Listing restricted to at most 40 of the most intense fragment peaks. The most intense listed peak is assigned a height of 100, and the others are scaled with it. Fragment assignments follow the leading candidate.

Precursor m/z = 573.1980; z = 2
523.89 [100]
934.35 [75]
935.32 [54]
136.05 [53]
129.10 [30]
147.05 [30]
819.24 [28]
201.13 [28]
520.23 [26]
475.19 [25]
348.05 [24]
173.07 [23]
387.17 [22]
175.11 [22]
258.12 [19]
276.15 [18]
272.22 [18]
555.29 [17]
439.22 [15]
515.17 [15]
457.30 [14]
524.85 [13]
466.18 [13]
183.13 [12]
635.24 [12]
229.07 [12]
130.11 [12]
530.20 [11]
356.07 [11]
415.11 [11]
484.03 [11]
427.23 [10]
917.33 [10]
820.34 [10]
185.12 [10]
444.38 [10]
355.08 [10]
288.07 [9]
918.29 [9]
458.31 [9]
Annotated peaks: {"y1 +K": 147.05, "y2 +E": 276.15, "y4 +DE": 520.23, "y5 +D": 635.24, "y7 +S[Phospho]D": 917.33, "b2 +ID": 229.07, "y1-H2O": 129.10, "y2-H2O": 258.12, "y3-H2O": 387.17, "y7-H3PO4": 819.24, "y8-H3PO4": 934.35, "a2": 201.13, "precursor-H3PO4++": 523.89, "y7-H3PO4 M+1": 820.34, "y8-H3PO4 M+1": 935.32}
Best hit: IDS[Phospho]DDDEEK [99%]
Modifications: phosphorylation on S3
Calculated mass: 1144.3809 Da
Mass error: +0.5 ppm
Intensity explained: 55%
Species: Mus musculus

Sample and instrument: Species: Mus musculus. Instrument: Orbitrap Fusion Lumos. MS2 resolution: low (0.5 m/z tolerance).